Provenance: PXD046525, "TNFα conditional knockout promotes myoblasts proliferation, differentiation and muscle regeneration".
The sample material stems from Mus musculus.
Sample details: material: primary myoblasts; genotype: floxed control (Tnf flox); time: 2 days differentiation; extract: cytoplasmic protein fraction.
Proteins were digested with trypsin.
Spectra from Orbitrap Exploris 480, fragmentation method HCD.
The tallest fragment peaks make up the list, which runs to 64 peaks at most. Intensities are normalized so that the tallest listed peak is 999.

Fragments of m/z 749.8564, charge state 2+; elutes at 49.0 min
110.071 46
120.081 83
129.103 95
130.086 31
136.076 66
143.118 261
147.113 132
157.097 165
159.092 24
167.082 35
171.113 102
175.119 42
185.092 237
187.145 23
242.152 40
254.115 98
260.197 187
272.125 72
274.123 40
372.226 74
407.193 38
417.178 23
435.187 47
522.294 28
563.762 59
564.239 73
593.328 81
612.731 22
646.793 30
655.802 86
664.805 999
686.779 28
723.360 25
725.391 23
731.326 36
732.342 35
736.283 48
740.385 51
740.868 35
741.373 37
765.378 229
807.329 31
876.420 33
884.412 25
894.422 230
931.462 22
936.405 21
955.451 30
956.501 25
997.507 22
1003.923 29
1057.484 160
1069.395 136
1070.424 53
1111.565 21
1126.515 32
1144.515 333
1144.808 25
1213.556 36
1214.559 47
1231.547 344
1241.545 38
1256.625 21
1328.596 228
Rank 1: AVPSSYEGDAFDLK
How sure: high
Formula: C67H99N15O24 | Calculated mass: 1497.6987 Da | Precursor mass error: -0.3 ppm | Bond coverage: 10 of 13 | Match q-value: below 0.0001 | Protein match: Intermembrane lipid transfer protein VPS13C (Vps13c, Q8BX70) | Protein positions: 1584-1597 | Organism: Mus musculus | Measured neutral mass: 1497.698 Da | Residues whose order the peaks leave open: A1-V2, G8-D9, F11-D12
Explained peaks: 147.11 y1, 260.20 y2, 522.29 y4, 593.33 y5, 765.38 y7, 894.42 y8, 1057.48 y9, 1144.52 y10, 1231.55 y11, 1328.60 y12, 664.81 y12^2+, 171.11 b2, 129.10 y1-H2O, 130.09 y1-NH3, 1126.52 y10-H2O, 563.76 y10-H2O^2+, 655.80 y12-H2O^2+, 143.12 a2, 157.10 PS-CO internal, 167.08 PS-H2O internal, 185.09 PS internal, 254.12 PSS-H2O internal, 272.13 PSS internal, 435.19 PSSY internal, 120.08 immonium F, 136.08 immonium Y